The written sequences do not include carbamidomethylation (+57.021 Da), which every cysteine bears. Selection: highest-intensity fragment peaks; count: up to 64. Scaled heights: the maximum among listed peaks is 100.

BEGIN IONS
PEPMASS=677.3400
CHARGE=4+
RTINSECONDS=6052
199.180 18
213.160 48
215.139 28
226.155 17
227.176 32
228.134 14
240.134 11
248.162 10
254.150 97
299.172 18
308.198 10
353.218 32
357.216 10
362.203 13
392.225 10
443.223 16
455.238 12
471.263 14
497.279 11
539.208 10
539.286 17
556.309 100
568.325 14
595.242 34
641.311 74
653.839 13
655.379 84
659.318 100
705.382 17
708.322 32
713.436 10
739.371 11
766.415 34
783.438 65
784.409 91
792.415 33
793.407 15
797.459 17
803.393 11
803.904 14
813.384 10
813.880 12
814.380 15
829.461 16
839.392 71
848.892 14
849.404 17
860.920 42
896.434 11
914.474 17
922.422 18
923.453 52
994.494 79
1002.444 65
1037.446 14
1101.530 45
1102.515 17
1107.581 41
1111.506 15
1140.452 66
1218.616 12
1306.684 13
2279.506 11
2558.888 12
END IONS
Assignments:
y4: 455.238
y5 +L: 568.325
y6 +H: 705.382
y7 +S: 792.415
y8 +M: 923.453
y9 +A: 994.494
y10 +L: 1107.581
y12 +AQ: 1306.684
y12 2+: 653.839
y15 2+ +GNQ: 803.393
y16 2+ +D: 860.920
y17 2+ +A: 896.434
b4: 443.223
b5 +L: 556.309
b6 +V: 655.379
b7 +Q: 783.438
b7 2+: 392.225
b8 +M: 914.474
y11-NH3: 1218.616
b2-H2O: 240.134
b5-NH3: 539.286
b7-NH3: 766.415
int NAL: 299.172
Candidate peptides:
- KENALVQMADGNQAQLAMSHLNGHK selected as M+1 [0.90]
Explained intensity: 38% | Bond coverage: 15 of 24 | Taxon: Homo sapiens | Measured neutral mass: 2705.331 Da (M+1 peak) | Residues the ladder does not order: K1-A4, G11-Q13, A14-Q15, N22-K25

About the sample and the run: The sample analysed here came from Homo sapiens. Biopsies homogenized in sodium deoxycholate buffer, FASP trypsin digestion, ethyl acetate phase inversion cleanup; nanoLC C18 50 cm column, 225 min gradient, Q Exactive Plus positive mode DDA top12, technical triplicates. Sample details: material: colon mucosa biopsy (sigmoid); clinical group: healthy control; method: nanoLC C18, Q Exactive Plus, positive DDA, label-free. Digestion of the proteins employed trypsin. Precursor fragmentation: HCD.